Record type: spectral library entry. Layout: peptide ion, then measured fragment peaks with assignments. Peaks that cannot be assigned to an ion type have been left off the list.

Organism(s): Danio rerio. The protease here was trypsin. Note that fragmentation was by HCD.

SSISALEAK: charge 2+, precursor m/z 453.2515
102.055  113 "Imm-E"
129.103  85 "y1-H2O"
130.087  31 "y1-NH3"
147.077  357 "a2"
147.113  92 "y1"
157.061  43 "b2-H2O"
159.077  39 "SA internal"
175.072  237 "b2"
185.129  35 "AL internal"
200.140  35 "y2-H2O"
201.124  94 "y2-NH3"
218.151  286 "y2"
243.135  76 "LE internal"
254.151  50 "ISA-H2O internal"
270.146  124 "b3-H2O"
272.161  133 "ISA internal"
288.156  23 "b3"
314.172  78 "ALE internal"
329.183  129 "y3-H2O"
347.193  127 "y3"
357.177  20 "b4-H2O"
401.204  120 "SALE internal"
444.246  26 "p-H2O(2+)"
460.278  136 "y4"
514.287  18 "y5-NH3"
531.315  211 "y5"
600.337  29 "y6-H2O"
618.347  999 "y6"
731.431  270 "y7"
818.464  52 "y8"
Estimated confidence: confident, 99%

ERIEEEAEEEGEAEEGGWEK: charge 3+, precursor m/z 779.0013
187.072  311 "EG internal"
201.088  312 "EA internal"
241.083  365 "EE-H2O internal"
259.093  325 "EE internal"
528.278  143 "b4"
576.277  512 "y5"
657.324  234 "b5"
705.322  525 "y6"
786.366  645 "b6"
816.354  143 "y7-H2O"
829.407  143 "a7"
834.365  503 "y7"
857.402  770 "b7"
905.402  805 "y8"
958.450  197 "a8"
986.445  999 "b8"
1034.447  187 "y9"
1087.493  156 "a9"
1091.467  641 "y10"
1115.488  641 "b9"
1220.510  220 "y11"
1244.530  280 "b10"
1301.552  211 "b11"
1430.596  140 "b12"
Estimated confidence: confident, 99%

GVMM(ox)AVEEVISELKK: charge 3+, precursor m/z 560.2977
157.098  335 "b2"
171.114  133 "AV internal"
191.085  182 "M(ox)A-CO internal"
201.124  186 "IS internal"
217.083  115 "SE internal"
219.080  234 "M(ox)A internal"
229.120  120 "VE internal"
242.188  154 "LK internal"
259.094  131 "EE internal"
275.208  246 "y2"
279.084  354 "MM(ox) internal"
288.139  122 "b3"
312.157  112 "ISE-H2O internal"
318.149  196 "M(ox)AV internal"
330.168  196 "ISE internal"
350.121  440 "MM(ox)A internal"
359.230  158 "y6(2+)"
388.293  140 "y3"
447.192  108 "M(ox)AVE internal"
449.190  130 "VMM(ox)A internal"
506.211  119 "b5"
517.336  188 "y4"
604.369  999 "y5"
696.379  105 "y12(2+)"
696.881  111 "y12(2+) 13C"
717.453  893 "y6"
761.898  123 "y13(2+)"
816.523  323 "y7"
945.562  315 "y8"
1074.607  632 "y9"
1173.680  313 "y10"
1244.714  439 "y11"
Estimated confidence: confident, 98%

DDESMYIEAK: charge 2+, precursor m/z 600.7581
129.103  311 "y1-H2O"
130.087  157 "y1-NH3"
136.076  514 "Imm-Y"
147.113  320 "y1"
199.072  123 "ES-H2O internal"
203.067  825 "a2"
215.140  100 "IE-CO internal"
217.083  162 "ES internal"
218.151  592 "y2"
219.080  96 "SM internal"
231.062  999 "b2"
243.135  127 "IE internal"
245.078  140 "DE internal"
249.160  151 "YI-CO internal"
277.156  123 "YI internal"
295.112  133 "MY internal"
329.183  435 "y3-H2O"
342.094  114 "b3-H2O"
347.194  455 "y3"
360.105  217 "b3"
382.144  266 "SMY internal"
406.199  119 "YIE internal"
429.126  210 "b4-H2O"
460.278  440 "y4"
623.342  643 "y5"
754.383  411 "y6"
841.415  735 "y7"
952.453  96 "y8-H2O"
970.460  245 "y8"
Estimated confidence: confident, 99%